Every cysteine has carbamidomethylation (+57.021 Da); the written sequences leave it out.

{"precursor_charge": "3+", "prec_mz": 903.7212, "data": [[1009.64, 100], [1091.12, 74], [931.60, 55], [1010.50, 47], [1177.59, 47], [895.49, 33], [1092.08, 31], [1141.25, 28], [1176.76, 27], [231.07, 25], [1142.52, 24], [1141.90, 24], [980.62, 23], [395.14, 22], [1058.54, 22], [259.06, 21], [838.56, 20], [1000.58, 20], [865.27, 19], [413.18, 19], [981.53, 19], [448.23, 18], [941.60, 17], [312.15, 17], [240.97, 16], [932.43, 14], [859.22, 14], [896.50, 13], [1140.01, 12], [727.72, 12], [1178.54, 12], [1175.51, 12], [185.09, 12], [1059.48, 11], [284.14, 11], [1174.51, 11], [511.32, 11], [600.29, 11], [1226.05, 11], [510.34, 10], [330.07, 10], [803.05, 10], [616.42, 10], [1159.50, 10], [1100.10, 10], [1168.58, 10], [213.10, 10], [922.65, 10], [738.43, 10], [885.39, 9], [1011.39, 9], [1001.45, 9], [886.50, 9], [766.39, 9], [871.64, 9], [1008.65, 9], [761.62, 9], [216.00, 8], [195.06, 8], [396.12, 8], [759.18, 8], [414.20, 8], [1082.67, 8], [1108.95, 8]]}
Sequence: EEATYGVWAER[Label:13C(6)15N(4)]DS[Phospho]DDER[Label:13C(6)15N(4)]PSFGGK[Label:13C(6)15N(2)]
Certainty: very strong
Mods: a heavy SILAC label on R11, phosphorylation on S13, a heavy SILAC label on R17 and a heavy SILAC label on K23 | Calculated monoisotopic mass: 2708.1386 Da | Precursor mass error: +1.2 ppm | Protein match: Tuftelin-interacting protein 11 (TFIP11, Q9UBB9) | Organism: Homo sapiens | Residues whose order the peaks leave open: G6-V7, W8-D15, P18-K23
Fragment matches: 231.07 is a2; 259.06 is b2; 312.15 is b3-H2O; 330.07 is b3; 413.18 is b4-H2O; 448.23 is y8(2+); 600.29 is y6; 738.43 is y13-H3PO4(2+); 766.39 is y7; 803.05 is y14-H3PO4(2+); 838.56 is y15-H3PO4(2+); 895.49 is y8; 896.50 is y8 iso1; 931.60 is y16-H3PO4(2+); 980.62 is y16(2+); 1009.64 is y18-H3PO4(2+); 1058.54 is y18(2+); 1091.12 is y19-H3PO4(2+); 1140.01 is y19(2+); 1226.05 is y21(2+)

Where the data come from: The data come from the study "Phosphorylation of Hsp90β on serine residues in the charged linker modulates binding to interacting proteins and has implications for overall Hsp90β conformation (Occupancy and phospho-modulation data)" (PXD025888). Organism of origin: Homo sapiens. The data come from Orbitrap Fusion. MS2 resolution: low (0.5 m/z tolerance).